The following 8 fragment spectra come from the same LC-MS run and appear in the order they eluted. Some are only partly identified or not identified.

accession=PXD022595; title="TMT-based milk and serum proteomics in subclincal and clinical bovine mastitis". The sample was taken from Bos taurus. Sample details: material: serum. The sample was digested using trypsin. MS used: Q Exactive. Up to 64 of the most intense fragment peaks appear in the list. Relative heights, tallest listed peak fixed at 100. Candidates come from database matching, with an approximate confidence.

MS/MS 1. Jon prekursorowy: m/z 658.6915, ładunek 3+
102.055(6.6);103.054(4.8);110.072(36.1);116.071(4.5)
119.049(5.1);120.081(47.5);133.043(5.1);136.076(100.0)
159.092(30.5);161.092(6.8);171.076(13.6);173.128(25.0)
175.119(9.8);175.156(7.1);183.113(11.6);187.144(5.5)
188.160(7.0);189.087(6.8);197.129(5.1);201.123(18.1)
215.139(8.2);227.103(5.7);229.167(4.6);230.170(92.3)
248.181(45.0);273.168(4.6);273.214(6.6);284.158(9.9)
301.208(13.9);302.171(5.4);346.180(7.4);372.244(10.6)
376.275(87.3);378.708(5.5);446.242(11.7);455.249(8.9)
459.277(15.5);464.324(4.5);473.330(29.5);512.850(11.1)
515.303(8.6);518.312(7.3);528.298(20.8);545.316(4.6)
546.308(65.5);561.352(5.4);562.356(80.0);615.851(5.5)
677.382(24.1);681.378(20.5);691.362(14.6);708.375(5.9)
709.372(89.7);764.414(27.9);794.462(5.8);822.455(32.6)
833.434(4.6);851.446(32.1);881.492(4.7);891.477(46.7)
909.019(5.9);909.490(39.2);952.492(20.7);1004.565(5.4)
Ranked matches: {"(tmt)-AASSYLSLTSSDWK(tmt)": "99%"}
Modifications: a TMT 6/10/11-plex tag on the N-terminus and a TMT 6/10/11-plex tag on K14 | Precursor error: +0.8 ppm | Cleavages seen: 13 of 13 | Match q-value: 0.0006 | Neutral mass: 1973.053 Da
Annotated peaks:
136.076 → imm Y
159.092 → imm W
161.092 → int(TS-CO)
171.076 → int(TS-H2O)
173.128 → int(LS-CO)
183.113 → int(LS-H2O)
187.144 → int(LT-CO)
189.087 → int(TS)
197.129 → int(LT-H2O)
201.123 → int(LS)
215.139 → int(LT)
230.170 → intact tag
273.168 → y2-NH3²⁺
273.214 → a1
284.158 → int(SLT-H2O)
301.208 → b1
302.171 → int(SLT)
372.244 → b2
376.275 → y1
459.277 → b3
518.312 → a4
528.298 → b4-H2O
546.308 → b4
562.356 → y2
677.382 → y3
681.378 → a5
691.362 → b5-H2O
709.372 → b5
764.414 → y4
794.462 → a6
822.455 → b6
833.434 → y5-H2O
851.446 → y5
881.492 → a7
891.477 → b7-H2O
909.490 → b7
952.492 → y6
1004.565 → b8-H2O

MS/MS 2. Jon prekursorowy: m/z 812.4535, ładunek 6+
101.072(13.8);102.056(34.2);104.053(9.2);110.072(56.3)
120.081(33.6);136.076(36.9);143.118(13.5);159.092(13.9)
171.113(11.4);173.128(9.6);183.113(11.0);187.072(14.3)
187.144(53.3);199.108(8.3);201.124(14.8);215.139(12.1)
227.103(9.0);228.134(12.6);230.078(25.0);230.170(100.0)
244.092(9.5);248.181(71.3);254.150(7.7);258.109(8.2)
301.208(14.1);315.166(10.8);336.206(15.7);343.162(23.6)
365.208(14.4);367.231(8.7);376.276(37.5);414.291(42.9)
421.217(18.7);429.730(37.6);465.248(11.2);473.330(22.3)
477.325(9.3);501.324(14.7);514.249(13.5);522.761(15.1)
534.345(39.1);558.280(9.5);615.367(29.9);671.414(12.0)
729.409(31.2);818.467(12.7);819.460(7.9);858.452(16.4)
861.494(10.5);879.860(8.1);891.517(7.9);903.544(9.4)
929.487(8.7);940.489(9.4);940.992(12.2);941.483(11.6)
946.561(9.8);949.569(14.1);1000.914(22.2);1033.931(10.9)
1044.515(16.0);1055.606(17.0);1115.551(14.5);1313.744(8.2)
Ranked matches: {"(tmt)-AISNNEADAVTLDGGLVYEAGLK(tmt)PN(deam)NLK(tmt)PVVAEFHGTK(tmt)": "85%", "(tmt)-AISNNEADAVTLDGGLVYEAGLK(tmt)PNN(deam)LK(tmt)PVVAEFHGTK(tmt)": "10%"}
The doubt is over which residue is modified.
Modifications: a TMT 6/10/11-plex tag on the N-terminus, a TMT 6/10/11-plex tag on K23, deamidation on N25, a TMT 6/10/11-plex tag on K28 and a TMT 6/10/11-plex tag on K38 | Precursor error: +0.8 ppm | Cleavages seen: 22 of 37 | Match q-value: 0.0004 | Neutral mass: 4868.677 Da
Annotated peaks under the best match:
102.056 → imm E
110.072 → imm H
120.081 → imm F
136.076 → imm Y
143.118 → int(AV-CO)
171.113 → int(AV)
173.128 → int(IS-CO)
183.113 → int(IS-H2O)
187.072 → int(AD)
187.144 → int(TL-CO)
201.124 → int(IS)
215.139 → int(TL)
228.134 → int(NL)
230.078 → int(N(deam)N)
230.170 → intact tag
244.092 → int(NE)
258.109 → int(ADA)
301.208 → b1
315.166 → int(ISN)
336.206 → y4²⁺
343.162 → int(N(deam)NL)
376.276 → y1
414.291 → b2
473.330 → a3
477.325 → y2
501.324 → b3
534.345 → y3
615.367 → b4
729.409 → b5
818.467 → y5
858.452 → b6
879.860 → y18³⁺
903.544 → y19³⁺
929.487 → b7
946.561 → y20³⁺
949.569 → y13²⁺
1000.914 → y21³⁺
1033.931 → y22³⁺
1044.515 → b8
1055.606 → y15²⁺
1115.551 → b9
1313.744 → y10

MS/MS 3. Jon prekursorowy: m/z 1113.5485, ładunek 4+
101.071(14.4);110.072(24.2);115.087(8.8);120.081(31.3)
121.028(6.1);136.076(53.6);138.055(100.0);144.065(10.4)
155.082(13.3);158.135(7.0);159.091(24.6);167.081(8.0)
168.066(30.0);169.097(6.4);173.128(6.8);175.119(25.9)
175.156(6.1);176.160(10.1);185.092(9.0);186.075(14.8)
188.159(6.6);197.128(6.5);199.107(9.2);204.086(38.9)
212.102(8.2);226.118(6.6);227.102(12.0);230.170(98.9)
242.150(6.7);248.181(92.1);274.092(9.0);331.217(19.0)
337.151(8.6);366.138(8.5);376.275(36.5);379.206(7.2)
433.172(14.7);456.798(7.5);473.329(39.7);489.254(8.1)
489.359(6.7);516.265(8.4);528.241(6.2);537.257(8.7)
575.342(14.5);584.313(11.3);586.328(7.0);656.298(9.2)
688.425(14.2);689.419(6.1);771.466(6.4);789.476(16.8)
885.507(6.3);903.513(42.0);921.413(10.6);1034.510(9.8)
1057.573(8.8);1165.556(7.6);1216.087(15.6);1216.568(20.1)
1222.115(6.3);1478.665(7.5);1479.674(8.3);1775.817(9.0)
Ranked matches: {"(tmt)-TPFITNPGYDTGN(deam)GIQLPGTSGQQPSLGQQMIFEEHGFR at M+1": "35%", "(tmt)-TPFITNPGYDTGNGIQLPGTSGQQPSLGQQ(deam)MIFEEHGFR at M+1": "15%", "(tmt)-TPFITNPGYDTGNGIQLPGTSGQQPSLGQ(deam)QMIFEEHGFR at M+1": "15%", "(tmt)-TPFITNPGYDTGNGIQLPGTSGQQPSLGQQMIFEEHGFR at M+2": "10%", "something else": "25%"}
A deamidated peptide is hard to tell from a heavier isotope of the unmodified one.
Neutral mass: 4450.165 Da (M+1 peak)
Annotated peaks under the best match:
101.071 → imm Q
110.072 → imm H
120.081 → imm F
136.076 → imm Y
175.119 → y1
230.170 → intact tag
331.217 → b1
379.206 → y3
433.172 → int(PGYD)
516.265 → y4
528.241 → int(PGTSGQ)
575.342 → b3
688.425 → b4
771.466 → b5-H2O
789.476 → b5
885.507 → b6-H2O
903.513 → b6
921.413 → y7
1034.510 → y8
1057.573 → b8
1165.556 → y9
1216.087 → y22²⁺
1478.665 → y12
1479.674 → y12 iso1

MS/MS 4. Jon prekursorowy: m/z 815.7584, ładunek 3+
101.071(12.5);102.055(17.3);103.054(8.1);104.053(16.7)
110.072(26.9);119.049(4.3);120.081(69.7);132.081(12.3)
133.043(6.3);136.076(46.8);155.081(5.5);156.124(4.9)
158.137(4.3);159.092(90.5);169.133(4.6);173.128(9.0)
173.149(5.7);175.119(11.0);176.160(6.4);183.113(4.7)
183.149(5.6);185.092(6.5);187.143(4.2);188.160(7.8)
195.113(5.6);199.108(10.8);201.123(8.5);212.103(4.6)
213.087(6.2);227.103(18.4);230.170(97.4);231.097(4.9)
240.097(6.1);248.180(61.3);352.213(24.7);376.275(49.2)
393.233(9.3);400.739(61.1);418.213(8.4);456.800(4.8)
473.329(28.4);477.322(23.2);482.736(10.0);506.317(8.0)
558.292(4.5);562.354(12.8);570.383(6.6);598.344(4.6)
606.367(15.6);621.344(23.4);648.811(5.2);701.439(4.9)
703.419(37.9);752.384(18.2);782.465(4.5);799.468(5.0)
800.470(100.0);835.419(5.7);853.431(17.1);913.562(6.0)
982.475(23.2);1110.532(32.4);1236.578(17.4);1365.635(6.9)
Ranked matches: {"(tmt)-YLDMTEQWSM(ox)LPPETK(tmt) at M+2": "90%"}
Modifications: a TMT 6/10/11-plex tag on the N-terminus, oxidation on M10 and a TMT 6/10/11-plex tag on K16 | Cleavages seen: 13 of 15 | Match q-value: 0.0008 | Neutral mass: 2444.253 Da (M+2 peak)
Annotated peaks:
101.071 → imm Q
102.055 → imm E
104.053 → imm M
136.076 → imm Y
159.092 → imm W
195.113 → int(PP)
199.108 → int(PE-CO)
213.087 → int(TE-H2O)
227.103 → int(PE)
230.170 → intact tag
231.097 → int(TE)
352.213 → y4²⁺
376.275 → y1
393.233 → b1
400.739 → y5²⁺
477.322 → y2
506.317 → b2
606.367 → y3
621.344 → b3
703.419 → y4
752.384 → b4
782.465 → y5-H2O
800.470 → y5
835.419 → b5-H2O
853.431 → b5
913.562 → y6
982.475 → b6
1110.532 → b7
1365.635 → b9-H2O

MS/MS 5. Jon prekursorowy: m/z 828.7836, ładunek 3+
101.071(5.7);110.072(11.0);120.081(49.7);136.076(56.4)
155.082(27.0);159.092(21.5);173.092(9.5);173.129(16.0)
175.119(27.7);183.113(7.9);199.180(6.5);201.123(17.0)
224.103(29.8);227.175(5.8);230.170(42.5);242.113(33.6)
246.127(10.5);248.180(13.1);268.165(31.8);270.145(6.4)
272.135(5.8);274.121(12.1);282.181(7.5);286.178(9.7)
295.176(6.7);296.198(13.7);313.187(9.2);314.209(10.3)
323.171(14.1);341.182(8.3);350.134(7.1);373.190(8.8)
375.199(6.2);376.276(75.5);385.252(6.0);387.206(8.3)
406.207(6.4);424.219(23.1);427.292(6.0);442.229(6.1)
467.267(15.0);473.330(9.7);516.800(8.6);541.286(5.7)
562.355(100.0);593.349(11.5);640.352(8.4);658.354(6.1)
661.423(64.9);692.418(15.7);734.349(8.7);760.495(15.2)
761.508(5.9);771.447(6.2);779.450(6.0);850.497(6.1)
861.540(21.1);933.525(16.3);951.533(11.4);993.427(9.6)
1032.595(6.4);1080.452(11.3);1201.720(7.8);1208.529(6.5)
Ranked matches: {"ATLVC(cam)LISDFYPGSVTVVWK(tmt)": "99%"}
Modifications: carbamidomethylation on C5 and a TMT 6/10/11-plex tag on K20 | Precursor error: -1.9 ppm | Cleavages seen: 11 of 19 | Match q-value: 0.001 | Neutral mass: 2483.329 Da
Annotated peaks:
120.081 → imm F
136.076 → imm Y
155.082 → b2-H2O
159.092 → imm W
173.092 → b2
173.129 → int(IS-CO)
183.113 → int(IS-H2O)
199.180 → int(LI-CO)
201.123 → int(IS)
224.103 → int(PGS-H2O)
227.175 → int(LI)
230.170 → intact tag
242.113 → int(PGS)
246.127 → int(C(cam)L-CO)
268.165 → b3-H2O
274.121 → int(C(cam)L)
286.178 → b3
296.198 → int(TLV-H2O)
314.209 → int(TLV)
341.182 → int(PGSV)
350.134 → int(SDF)
373.190 → int(LVC(cam))
376.276 → y1
385.252 → b4
387.206 → int(C(cam)LI)
442.229 → int(PGSVT)
562.355 → y2
640.352 → b6-H2O
658.354 → b6
661.423 → y3
760.495 → y4
771.447 → b7
861.540 → y5
1201.720 → y9

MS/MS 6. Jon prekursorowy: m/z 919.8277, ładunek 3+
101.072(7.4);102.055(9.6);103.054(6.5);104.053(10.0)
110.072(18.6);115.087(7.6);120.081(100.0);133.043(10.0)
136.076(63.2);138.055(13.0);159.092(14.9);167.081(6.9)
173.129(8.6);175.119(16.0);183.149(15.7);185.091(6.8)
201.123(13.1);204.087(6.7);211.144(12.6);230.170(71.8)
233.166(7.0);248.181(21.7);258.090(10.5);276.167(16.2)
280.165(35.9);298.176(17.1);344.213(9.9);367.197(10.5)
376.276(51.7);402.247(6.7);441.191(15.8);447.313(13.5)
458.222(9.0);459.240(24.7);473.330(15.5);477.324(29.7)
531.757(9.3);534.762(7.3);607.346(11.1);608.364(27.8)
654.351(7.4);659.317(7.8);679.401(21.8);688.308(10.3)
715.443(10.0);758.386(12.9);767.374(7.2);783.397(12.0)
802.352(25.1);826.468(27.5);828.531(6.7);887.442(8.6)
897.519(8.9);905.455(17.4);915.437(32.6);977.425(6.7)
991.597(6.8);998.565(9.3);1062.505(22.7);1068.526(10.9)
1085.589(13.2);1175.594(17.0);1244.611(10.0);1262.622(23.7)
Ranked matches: {"(tmt)-NN(deam)NDNIFLSPLSISTAFAMTK(tmt)": "90%", "(tmt)-N(deam)NNDNIFLSPLSISTAFAMTK(tmt)": "5%"}
The doubt is over which residue is modified.
Modifications: a TMT 6/10/11-plex tag on the N-terminus, deamidation on N2 and a TMT 6/10/11-plex tag on K21 | Precursor error: +5.5 ppm | Cleavages seen: 14 of 20 | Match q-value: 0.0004 | Neutral mass: 2756.461 Da
Annotated peaks under the best match:
104.053 → imm M
120.081 → imm F
167.081 → int(SP-H2O)
173.129 → int(LS-CO)
183.149 → int(PL-CO)
185.091 → int(SP)
201.123 → int(LS)
211.144 → int(PL)
230.170 → intact tag
280.165 → int(LSP-H2O)
298.176 → int(LSP)
344.213 → b1
376.276 → y1
459.240 → b2
477.324 → y2
608.364 → y3
679.401 → y4
688.308 → b4
802.352 → b5
826.468 → y5
887.442 → a6
915.437 → b6
1062.505 → b7
1085.589 → y8
1175.594 → b8
1244.611 → b9-H2O
1262.622 → b9

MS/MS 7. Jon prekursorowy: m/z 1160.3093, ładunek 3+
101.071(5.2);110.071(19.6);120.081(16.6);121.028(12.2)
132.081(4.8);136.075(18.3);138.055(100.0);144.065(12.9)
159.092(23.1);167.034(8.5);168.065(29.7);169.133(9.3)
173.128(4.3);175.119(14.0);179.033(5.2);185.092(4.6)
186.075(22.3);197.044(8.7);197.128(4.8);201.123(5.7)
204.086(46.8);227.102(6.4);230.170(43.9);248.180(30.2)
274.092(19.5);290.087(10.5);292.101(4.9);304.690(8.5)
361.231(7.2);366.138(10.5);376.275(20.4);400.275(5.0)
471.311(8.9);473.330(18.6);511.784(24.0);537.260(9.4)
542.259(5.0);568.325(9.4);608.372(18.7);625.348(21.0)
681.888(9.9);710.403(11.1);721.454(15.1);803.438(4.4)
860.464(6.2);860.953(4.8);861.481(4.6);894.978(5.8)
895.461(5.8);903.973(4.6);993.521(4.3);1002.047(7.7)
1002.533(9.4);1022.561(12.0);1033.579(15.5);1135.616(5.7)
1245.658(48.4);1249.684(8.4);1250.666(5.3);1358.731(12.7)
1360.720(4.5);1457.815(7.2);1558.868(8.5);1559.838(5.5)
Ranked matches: {"(tmt)-GLAHLWDLNLGWNSLTVLPDTAFQGLAGLR at M+1": "90%"}
Modifications: a TMT 6/10/11-plex tag on the N-terminus | Cleavages seen: 18 of 29 | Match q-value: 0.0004 | Neutral mass: 3477.906 Da (M+1 peak)
Annotated peaks:
101.071 → imm Q
110.071 → imm H
120.081 → imm F
159.092 → imm W
173.128 → int(SL-CO)
175.119 → y1
201.123 → int(SL)
230.170 → intact tag
304.690 → b4²⁺
361.231 → b5²⁺
400.275 → b2
471.311 → b3
511.784 → b7²⁺
568.325 → b8²⁺
608.372 → b4
625.348 → b9²⁺
681.888 → b10²⁺
710.403 → b11²⁺
721.454 → b5
803.438 → b12²⁺
860.464 → b13²⁺
894.978 → b14-H2O²⁺
895.461 → b14-NH3²⁺
903.973 → b14²⁺
1002.047 → b16-H2O²⁺
1002.533 → b16-NH3²⁺
1022.561 → b7
1033.579 → y10
1245.658 → y12
1249.684 → b9
1358.731 → y13
1457.815 → y14
1558.868 → y15

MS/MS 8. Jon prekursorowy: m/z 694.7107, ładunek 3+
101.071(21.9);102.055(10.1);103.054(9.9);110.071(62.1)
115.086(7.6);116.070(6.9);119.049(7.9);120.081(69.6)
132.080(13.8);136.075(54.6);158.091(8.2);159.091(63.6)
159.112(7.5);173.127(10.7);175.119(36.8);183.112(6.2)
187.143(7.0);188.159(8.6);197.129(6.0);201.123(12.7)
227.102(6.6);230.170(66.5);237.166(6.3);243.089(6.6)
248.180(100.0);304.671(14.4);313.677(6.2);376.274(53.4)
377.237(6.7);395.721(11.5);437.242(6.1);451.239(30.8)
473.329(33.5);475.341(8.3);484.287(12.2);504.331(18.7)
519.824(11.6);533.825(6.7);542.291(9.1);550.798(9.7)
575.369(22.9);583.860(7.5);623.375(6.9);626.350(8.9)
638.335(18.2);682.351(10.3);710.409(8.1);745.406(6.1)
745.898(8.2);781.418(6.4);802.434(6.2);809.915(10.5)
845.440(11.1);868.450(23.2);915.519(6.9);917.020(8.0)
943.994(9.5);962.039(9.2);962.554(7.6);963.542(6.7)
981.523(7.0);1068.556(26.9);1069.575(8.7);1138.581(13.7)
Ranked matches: {"(tmt)-AHTSFQISLSVSYIGSR": "99%"}
Modifications: a TMT 6/10/11-plex tag on the N-terminus | Precursor error: -0.3 ppm | Cleavages seen: 8 of 16 | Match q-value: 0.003 | Neutral mass: 2081.110 Da
Annotated peaks:
101.071 → imm Q
110.071 → imm H
120.081 → imm F
136.075 → imm Y
158.091 → y1-NH3
175.119 → y1
230.170 → intact tag
304.671 → b4-H2O²⁺
313.677 → b4²⁺
451.239 → b6²⁺
542.291 → b8-H2O²⁺
626.350 → b4
682.351 → y6
781.418 → y7
868.450 → y8
981.523 → y9
1068.556 → y10